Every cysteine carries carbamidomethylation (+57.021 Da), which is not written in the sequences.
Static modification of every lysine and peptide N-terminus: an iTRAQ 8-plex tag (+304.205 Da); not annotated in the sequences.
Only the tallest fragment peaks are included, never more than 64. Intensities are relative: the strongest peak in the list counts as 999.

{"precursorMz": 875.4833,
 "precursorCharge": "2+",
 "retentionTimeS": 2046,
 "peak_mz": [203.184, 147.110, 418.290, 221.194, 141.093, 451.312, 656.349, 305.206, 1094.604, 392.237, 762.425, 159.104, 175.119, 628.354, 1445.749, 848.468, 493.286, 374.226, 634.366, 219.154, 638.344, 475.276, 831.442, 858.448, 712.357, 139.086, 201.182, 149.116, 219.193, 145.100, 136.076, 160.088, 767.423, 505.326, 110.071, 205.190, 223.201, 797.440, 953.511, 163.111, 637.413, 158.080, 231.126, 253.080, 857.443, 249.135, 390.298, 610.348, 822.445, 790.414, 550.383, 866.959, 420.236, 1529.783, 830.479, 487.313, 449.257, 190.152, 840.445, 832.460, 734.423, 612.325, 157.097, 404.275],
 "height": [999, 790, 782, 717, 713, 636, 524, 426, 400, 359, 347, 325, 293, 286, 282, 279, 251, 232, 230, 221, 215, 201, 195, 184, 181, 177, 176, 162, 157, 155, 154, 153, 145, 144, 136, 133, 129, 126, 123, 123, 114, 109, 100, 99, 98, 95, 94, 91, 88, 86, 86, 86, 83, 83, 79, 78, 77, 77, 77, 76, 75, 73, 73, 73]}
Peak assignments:
* 451.312 = y1+
* 550.383 = y2+
* 637.413 = y3+
* 797.440 = y4+
* 1094.604 = y7+
* 392.237 = b1+
* 493.286 = b2+
* 656.349 = b3+
* 953.511 = b6+
* 475.276 = b2-H2O+
* 638.344 = b3-H2O+
* 628.354 = a3+
* 866.959 = prec-NH3++
* 136.076 = immonium Y
* 305.206 = cleaved tag
ID: STYPSLCSVK
P(correct): 99%
Formula: C63[13C]14H128N18[15N]2O23S
Matched intensity: 28%
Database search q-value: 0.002
Protein's organism: Penaeus vannamei
Neutral mass: 1748.952 Da
Termini: one end was not made by the enzyme
Order not shown by the fragments: P4-L6

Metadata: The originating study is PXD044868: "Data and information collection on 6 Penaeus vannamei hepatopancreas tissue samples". Sample from Penaeus vannamei. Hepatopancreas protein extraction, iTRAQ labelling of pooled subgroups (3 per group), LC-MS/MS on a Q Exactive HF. Sample details: material: hepatopancreas; treatment: white spot syndrome virus infection; time: 12 h post infection. Digestion enzyme: trypsin. Instrument for these spectra: Q Exactive HF.